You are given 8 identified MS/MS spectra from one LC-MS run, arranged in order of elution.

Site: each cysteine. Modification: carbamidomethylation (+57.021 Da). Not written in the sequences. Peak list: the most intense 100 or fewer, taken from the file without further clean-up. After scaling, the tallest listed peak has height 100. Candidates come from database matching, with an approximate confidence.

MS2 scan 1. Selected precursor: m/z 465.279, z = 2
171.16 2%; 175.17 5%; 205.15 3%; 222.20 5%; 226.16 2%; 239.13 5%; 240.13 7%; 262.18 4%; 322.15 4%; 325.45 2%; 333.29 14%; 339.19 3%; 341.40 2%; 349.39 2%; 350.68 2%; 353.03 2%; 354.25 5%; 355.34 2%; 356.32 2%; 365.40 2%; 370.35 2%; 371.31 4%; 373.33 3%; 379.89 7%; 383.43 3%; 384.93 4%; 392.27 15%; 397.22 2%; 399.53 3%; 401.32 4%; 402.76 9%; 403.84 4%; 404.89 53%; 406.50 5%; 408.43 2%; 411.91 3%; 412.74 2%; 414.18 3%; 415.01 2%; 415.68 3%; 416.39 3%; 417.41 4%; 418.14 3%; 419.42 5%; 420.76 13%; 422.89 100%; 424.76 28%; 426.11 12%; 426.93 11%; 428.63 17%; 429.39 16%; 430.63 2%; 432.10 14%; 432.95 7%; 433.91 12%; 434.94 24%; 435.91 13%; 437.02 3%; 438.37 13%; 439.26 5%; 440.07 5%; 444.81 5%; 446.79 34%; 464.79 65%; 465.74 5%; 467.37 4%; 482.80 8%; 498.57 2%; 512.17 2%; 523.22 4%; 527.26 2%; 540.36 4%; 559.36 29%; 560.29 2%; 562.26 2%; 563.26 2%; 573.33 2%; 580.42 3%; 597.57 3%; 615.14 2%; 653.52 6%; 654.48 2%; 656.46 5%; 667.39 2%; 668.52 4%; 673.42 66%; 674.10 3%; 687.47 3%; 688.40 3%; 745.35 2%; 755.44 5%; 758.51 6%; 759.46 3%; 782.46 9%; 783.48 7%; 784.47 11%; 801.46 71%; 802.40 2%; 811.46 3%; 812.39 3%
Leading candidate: KQNLLASR - 0.99
PTMs: none; Intensity explained: 27%; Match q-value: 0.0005; Residues the ladder does not order: none
Fragment assignments:
y7: 801.46
y6: 673.42
y5: 559.36
y7-H2O^2: 392.27
y3: 333.29
y7-NH3: 784.47
b2-NH3: 240.13
b3-NH3: 354.25
b2-H2O: 239.13
y1: 175.17
b7: 755.44
b3: 371.31
b6: 668.52
y2: 262.18
y5+i: 560.29
y7+i: 802.40

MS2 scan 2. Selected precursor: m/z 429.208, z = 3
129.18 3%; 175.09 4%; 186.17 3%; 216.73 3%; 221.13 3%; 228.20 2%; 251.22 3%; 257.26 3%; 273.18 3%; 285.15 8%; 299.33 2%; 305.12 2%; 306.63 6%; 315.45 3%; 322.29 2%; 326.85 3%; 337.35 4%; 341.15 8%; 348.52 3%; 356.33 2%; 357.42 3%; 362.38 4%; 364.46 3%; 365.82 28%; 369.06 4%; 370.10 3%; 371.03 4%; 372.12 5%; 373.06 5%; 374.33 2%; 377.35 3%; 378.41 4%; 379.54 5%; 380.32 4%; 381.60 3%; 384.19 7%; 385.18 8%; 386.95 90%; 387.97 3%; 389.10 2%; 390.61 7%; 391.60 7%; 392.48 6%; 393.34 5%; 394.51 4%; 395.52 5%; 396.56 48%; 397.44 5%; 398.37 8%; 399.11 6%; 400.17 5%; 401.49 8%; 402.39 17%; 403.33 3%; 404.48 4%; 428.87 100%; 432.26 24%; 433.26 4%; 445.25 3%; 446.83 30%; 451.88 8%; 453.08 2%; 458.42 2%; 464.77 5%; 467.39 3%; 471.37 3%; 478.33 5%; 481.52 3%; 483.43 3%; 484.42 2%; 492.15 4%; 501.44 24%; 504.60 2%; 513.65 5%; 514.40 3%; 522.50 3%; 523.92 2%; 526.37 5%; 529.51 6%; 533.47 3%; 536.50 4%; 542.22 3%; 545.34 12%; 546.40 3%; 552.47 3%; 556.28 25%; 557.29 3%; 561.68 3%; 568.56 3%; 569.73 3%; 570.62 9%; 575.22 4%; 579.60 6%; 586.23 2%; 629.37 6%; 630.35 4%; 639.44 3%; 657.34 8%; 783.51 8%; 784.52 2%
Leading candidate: M(ox)HVGDGKLPCR - 0.99
PTMs: oxidation on M1; Intensity explained: 19%; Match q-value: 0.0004; Residues the ladder does not order: M1-H2, G4-D5, G6-K7, P9-C10
Fragment assignments:
y6^2: 365.82
b5 or b10^2: 556.28
y3: 432.26
y9^2: 501.44
y4: 545.34
y8^2: 451.88
b2: 285.15
b3: 384.19
y3+i: 433.26
y1: 175.09
y4+i: 546.40

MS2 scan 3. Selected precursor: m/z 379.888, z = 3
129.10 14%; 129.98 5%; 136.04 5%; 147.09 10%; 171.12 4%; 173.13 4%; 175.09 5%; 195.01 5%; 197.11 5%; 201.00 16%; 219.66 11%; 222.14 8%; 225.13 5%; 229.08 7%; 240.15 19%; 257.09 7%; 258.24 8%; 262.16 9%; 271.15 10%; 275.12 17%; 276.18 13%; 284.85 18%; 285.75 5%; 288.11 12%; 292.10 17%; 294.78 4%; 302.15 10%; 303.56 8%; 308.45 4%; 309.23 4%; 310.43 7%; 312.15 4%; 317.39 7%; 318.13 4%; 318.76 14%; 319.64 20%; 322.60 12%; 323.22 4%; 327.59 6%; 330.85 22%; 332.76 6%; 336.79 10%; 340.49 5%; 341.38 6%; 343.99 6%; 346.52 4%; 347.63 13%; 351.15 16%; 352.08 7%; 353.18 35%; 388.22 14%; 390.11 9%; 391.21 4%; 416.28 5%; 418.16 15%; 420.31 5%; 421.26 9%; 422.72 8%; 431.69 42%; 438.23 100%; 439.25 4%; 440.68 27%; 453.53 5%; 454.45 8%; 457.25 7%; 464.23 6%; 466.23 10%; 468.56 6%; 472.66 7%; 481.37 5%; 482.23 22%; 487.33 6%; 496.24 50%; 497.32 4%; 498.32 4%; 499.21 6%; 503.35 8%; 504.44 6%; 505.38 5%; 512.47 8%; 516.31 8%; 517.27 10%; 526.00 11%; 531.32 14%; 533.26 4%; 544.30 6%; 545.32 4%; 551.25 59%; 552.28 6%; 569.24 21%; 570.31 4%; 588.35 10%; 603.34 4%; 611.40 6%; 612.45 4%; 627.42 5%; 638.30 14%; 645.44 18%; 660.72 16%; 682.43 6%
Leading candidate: EKELSLYKK - 0.99
PTMs: none; Intensity explained: 29%; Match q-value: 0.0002; Residues the ladder does not order: E1-K2, E3-L4
Fragment assignments:
y3: 438.23
y4: 551.25
b8^2: 496.24
y7^2: 440.68
y5^2: 319.64
b2-H2O: 240.15
y2: 275.12
y5: 638.30
y1: 147.09
y4+i: 552.28
imm. Y: 136.04
y3+i: 439.25

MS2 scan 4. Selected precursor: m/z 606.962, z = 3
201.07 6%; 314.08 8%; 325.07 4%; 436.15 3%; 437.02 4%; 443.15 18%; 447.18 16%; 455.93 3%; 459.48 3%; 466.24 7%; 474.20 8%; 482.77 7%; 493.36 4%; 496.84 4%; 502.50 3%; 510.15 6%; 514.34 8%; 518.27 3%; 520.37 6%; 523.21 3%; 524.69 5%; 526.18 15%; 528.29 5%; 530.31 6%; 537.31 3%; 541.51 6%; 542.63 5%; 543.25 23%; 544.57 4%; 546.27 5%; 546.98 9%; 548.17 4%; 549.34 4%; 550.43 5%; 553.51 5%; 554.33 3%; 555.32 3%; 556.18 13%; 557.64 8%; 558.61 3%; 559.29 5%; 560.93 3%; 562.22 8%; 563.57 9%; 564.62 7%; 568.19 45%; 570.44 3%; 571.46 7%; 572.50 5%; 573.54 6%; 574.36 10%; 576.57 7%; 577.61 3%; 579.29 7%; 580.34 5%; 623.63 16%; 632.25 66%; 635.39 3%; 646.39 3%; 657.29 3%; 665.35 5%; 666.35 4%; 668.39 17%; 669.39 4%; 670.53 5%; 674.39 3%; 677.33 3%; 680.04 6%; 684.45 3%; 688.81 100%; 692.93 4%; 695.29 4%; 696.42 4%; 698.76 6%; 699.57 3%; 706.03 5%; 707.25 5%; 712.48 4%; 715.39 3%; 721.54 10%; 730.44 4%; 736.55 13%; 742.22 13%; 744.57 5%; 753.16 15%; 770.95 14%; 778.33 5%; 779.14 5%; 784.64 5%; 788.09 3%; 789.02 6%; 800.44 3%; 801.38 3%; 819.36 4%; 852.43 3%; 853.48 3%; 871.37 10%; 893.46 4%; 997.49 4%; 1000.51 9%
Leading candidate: IEAEIQGAVEACLCQK - 0.98
PTMs: only the fixed ones; Intensity explained: 35%; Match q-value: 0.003; Source protein: Niban apoptosis regulator 3 (Niban3, D3YZB0); Residues the ladder does not order: I1-A3, G7-K16
Fragment assignments:
y12^2: 688.81
y11^2: 632.25
y10^2: 568.19
b4: 443.15
b9-H2O^2: 447.18
y13^2: 753.16
b5 or b11^2: 556.18
b3: 314.08

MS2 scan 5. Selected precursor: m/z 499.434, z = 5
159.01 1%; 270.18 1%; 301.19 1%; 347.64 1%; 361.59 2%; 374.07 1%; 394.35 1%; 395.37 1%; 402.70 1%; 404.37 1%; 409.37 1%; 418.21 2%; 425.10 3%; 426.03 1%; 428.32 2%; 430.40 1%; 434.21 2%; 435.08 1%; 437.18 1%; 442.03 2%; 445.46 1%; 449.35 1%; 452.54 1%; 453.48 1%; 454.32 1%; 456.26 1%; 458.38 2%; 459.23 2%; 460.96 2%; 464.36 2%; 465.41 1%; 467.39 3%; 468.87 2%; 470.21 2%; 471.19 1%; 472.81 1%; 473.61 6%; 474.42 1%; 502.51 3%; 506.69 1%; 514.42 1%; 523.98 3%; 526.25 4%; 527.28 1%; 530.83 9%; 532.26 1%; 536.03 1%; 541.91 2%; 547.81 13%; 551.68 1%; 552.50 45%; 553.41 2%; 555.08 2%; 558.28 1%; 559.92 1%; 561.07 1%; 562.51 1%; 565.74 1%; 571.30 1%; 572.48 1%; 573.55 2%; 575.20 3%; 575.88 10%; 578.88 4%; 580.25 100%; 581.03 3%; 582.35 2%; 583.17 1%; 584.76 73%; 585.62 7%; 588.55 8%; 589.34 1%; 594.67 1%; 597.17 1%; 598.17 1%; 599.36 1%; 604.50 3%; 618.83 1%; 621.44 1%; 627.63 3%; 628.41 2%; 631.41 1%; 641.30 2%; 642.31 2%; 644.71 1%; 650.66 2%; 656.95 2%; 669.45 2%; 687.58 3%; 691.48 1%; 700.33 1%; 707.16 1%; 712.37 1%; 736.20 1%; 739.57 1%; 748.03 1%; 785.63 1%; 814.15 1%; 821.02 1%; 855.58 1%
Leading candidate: GTESLDHLAGLSHYYHADTSYR - 0.90
PTMs: none; Intensity explained: 6%; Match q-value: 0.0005; Residues the ladder does not order: G1-L5, D6-L11, S12-A17, T19-R22
Fragment assignments:
b11^2 or y14^3: 547.81
y4: 526.25
y11^3: 467.39
y5: 641.30
y17^3: 669.45
y4+i: 527.28

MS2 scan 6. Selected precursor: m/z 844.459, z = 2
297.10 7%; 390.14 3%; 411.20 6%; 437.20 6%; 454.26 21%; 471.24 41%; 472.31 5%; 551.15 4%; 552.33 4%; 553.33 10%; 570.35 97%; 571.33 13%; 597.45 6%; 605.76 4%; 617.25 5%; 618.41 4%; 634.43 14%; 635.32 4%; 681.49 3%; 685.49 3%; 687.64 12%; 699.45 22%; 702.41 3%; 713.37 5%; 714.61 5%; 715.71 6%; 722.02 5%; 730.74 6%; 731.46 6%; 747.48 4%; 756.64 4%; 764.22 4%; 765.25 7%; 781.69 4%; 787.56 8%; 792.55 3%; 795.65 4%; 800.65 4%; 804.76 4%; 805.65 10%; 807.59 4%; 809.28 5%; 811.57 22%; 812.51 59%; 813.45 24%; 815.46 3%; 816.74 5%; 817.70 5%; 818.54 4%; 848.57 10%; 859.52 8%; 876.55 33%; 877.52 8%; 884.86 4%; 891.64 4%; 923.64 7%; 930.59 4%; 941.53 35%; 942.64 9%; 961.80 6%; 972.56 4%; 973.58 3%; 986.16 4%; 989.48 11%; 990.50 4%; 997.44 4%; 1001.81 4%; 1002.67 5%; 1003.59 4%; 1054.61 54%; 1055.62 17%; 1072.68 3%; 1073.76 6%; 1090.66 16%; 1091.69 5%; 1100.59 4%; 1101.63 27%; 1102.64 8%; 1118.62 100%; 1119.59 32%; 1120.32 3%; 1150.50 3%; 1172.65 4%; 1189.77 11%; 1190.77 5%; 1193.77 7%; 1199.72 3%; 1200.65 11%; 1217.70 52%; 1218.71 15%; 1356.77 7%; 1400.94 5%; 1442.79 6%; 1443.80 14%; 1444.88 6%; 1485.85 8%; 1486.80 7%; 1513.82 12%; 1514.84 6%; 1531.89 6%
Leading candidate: NLSYRLELEVPQAR - 0.99
PTMs: none; Intensity explained: 77%; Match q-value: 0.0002; Residues the ladder does not order: L2-S3, Y4-R5, P11-A13
Fragment assignments:
b9: 1118.62
y5: 570.35
y7: 812.51
y9: 1054.61
b10: 1217.70
y4: 471.24
y8: 941.53
b7: 876.55
b9+i: 1119.59
b9-NH3: 1101.63
y7+i: 813.45
y6: 699.45
y4-NH3: 454.26
y9+i: 1055.62
a9: 1090.66
b10+i: 1218.71
b5: 634.43
y12-NH3: 1443.80
y5+i: 571.33
b13: 1513.82
y11^2: 687.64
b8: 989.48
a10: 1189.77
b10-NH3: 1200.65
y5-NH3: 553.33
a7: 848.57
y8+i: 942.64
y13^2: 787.56
a13: 1485.85
b7+i: 877.52
b9-NH3+i: 1102.64
b7-NH3: 859.52
y10-NH3: 1193.77
b3-H2O: 297.10
y11-NH3: 1356.77
y12-NH3+i: 1444.88
b13+i: 1514.84
b5-NH3: 617.25
y4+i: 472.31
b8-NH3: 972.56
b6: 747.48
b9-H2O: 1100.59
b8+i: 990.50
b5+i: 635.32
y6-H2O: 681.49
b10-H2O: 1199.72

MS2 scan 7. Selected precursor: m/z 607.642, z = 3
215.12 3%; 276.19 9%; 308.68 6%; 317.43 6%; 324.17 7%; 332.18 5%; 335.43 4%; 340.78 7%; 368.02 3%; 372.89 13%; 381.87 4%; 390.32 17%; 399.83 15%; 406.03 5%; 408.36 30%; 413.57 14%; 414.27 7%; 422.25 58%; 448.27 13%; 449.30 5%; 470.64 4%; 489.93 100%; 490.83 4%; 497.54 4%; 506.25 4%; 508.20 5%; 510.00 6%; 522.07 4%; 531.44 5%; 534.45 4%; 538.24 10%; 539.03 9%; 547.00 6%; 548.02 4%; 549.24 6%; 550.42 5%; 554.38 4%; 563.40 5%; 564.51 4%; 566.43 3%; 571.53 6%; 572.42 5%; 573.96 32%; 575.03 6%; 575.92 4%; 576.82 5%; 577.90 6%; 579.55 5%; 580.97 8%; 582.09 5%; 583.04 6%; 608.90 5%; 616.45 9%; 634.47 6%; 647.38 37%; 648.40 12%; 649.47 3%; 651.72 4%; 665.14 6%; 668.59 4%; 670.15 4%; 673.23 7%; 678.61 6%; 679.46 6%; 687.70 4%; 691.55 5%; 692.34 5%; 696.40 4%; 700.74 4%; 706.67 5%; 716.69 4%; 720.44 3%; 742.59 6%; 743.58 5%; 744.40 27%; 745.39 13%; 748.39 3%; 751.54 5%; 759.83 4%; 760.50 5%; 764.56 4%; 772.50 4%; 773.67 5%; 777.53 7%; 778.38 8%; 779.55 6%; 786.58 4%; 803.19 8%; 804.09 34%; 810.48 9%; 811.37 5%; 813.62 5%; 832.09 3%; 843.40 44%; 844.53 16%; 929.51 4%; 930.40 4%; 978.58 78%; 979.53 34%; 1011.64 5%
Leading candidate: AHLFM(ox)QVPAYPEVFR - 0.99
PTMs: oxidation on M5; Intensity explained: 47%; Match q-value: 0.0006; Residues the ladder does not order: A1-M5, P8-A9, P11-R15
Fragment assignments:
y8^2: 489.93
y8: 978.58
b7^2: 422.25
b7: 843.40
y5: 647.38
y8+i: 979.53
b6: 744.40
b7+i: 844.53
b7-H2O^2 or b7-NH3^2: 413.57
b6^2: 372.89
b6+i: 745.39
y5+i: 648.40
y6: 810.48
b5: 616.45
b9: 1011.64
y6+i: 811.37

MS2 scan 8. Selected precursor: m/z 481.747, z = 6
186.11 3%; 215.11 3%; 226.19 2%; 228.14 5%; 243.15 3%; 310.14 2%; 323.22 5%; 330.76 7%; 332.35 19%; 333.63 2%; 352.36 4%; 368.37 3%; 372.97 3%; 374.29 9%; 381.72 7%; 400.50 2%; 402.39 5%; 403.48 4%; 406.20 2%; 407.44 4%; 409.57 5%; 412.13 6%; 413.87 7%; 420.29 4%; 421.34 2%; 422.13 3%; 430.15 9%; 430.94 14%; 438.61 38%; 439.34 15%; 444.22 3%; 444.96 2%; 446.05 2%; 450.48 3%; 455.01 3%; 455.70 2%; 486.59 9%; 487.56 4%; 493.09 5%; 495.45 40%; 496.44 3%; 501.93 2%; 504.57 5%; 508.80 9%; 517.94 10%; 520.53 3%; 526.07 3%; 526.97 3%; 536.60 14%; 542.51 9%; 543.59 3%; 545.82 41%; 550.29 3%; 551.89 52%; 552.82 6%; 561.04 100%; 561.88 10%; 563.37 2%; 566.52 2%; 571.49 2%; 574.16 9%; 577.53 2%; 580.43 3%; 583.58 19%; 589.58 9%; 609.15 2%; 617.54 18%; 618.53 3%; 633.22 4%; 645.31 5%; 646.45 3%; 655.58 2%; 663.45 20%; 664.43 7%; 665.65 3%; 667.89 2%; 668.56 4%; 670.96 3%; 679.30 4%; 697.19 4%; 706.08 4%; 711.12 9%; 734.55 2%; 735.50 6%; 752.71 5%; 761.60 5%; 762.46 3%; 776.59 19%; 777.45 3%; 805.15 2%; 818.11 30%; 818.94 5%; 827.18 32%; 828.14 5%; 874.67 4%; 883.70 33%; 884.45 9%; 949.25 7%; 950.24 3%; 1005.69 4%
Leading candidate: LEERYDDLKEEMTLMLNVPKPGHK - 0.99
PTMs: none; Intensity explained: 50%; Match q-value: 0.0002; Residues the ladder does not order: L1-E2, E3-E11, L16-V18, P19-K24
Fragment assignments:
y10^2: 561.04
b13^3: 551.89
y9^2: 495.45
y8^2 or y4: 438.61
b14^2: 883.70
b13^2: 827.18
b13-H2O^2: 818.11
y6: 663.45
y6^2: 332.35
b12^2: 776.59
y11^2: 617.54
b8^2 or b12^3: 517.94
b14^3: 589.58
b11^2: 711.12
y6+i: 664.43
b2: 243.15

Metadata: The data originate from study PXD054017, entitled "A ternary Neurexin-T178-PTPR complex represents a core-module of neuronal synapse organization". Species listed for the study: Mus musculus and Rattus norvegicus. Recorded for this sample: material: brain membrane fraction; treatment: affinity purification with anti-NRX1A; method: Orbitrap Elite, CID top10. Proteins were subjected to digestion with trypsin. Fragmentation: CID. Fragments were measured at unit resolution, so match them within 0.5 m/z.